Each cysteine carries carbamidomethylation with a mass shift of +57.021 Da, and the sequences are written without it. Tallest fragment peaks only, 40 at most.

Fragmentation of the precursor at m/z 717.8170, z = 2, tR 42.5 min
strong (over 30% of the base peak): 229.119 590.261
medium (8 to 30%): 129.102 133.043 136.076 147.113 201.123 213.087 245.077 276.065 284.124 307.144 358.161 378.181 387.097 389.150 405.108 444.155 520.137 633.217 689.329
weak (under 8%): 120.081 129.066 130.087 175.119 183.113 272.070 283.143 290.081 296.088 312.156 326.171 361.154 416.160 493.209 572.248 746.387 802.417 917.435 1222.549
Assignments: 147.113 -> y_1 +K; 307.144 -> y_2 +C; 378.181 -> y_3 +A; 493.209 -> y_4 +D; 590.261 -> y_5 +P; 689.329 -> y_6 +V; 802.417 -> y_7 +I; 917.435 -> y_8 +D; 229.119 -> b_2 +ID; 358.161 -> b_3 +E; 633.217 -> b_5 +CD; 129.102 -> y_1-H2O; 130.087 -> y_1-NH3; 361.154 -> y_3-NH3; 572.248 -> y_5-H2O; 201.123 -> a_2; 213.087 -> internal-PD; 245.077 -> internal-DE; 272.070 -> internal-EC-H2O; 276.065 -> internal-CD; 284.124 -> internal-PDA; 290.081 -> internal-EC; 312.156 -> internal-VPD; 387.097 -> internal-DEC-H2O; 389.150 -> internal-CDI; 405.108 -> internal-DEC; 444.155 -> internal-PDAC; 520.137 -> internal-DECD; 133.043 -> imm(C(cam))
Call: IDECDIVPDACK (0.99)
Mods: only the fixed ones | Chemical formula: C58H95N15O23S2 | Monoisotopic mass: 1433.6167 Da | Error: +1.9 ppm | Bond coverage: 10 of 11 | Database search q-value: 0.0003 | Protein: EGF-containing fibulin-like extracellular matrix protein 1 (EFEMP1, F6PVG3) | Species: Equus caballus | Termini: one end was not made by the enzyme

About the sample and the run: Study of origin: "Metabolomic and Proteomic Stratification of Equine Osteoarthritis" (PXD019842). Source species: Equus caballus. The sample: material: synovial fluid; extract: ProteoMiner depleted. The digestion used trypsin. MS instrument: Q Exactive.